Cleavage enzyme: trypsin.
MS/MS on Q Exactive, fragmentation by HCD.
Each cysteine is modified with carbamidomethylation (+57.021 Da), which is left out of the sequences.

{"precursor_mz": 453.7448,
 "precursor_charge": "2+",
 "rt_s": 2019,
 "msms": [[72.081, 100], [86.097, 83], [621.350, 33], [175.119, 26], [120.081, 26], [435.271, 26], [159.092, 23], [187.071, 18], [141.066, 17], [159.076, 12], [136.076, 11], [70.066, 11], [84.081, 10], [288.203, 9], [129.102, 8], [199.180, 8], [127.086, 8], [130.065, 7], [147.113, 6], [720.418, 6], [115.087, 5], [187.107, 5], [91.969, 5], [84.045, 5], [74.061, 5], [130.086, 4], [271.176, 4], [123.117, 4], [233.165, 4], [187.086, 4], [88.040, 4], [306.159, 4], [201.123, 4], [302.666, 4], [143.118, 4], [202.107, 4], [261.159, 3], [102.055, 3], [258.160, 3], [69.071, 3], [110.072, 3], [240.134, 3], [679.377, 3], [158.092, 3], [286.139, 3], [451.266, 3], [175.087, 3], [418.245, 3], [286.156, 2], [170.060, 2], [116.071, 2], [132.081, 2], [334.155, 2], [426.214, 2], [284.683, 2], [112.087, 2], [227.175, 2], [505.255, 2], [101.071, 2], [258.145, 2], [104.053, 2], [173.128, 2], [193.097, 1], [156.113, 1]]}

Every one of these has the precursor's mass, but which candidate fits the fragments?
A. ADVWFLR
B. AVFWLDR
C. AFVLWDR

Answer: A (ADVWFLR). Totals of matched b and y ions: 7 for A, 1 for B and 1 for C.

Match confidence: 0.98
Marked peaks: 175.119 = y1; 288.203 = y2; 435.271 = y3; 621.350 = y4; 720.418 = y5; 187.071 = b2; 286.139 = b3; 158.092 = y1-NH3; 271.176 = y2-NH3; 418.245 = y3-NH3; 302.666 = y4-NH3^2; 159.076 = a2; 258.145 = a3; 233.165 = internal FL-CO; 258.160 = internal VW-CO; 261.159 = internal FL; 286.156 = internal VW; 306.159 = internal WF-CO; 334.155 = internal WF; 72.081 = imm V; 86.097 = imm L/I; 88.040 = imm D; 112.087 = imm R-NH3; 120.081 = imm F; 159.092 = imm W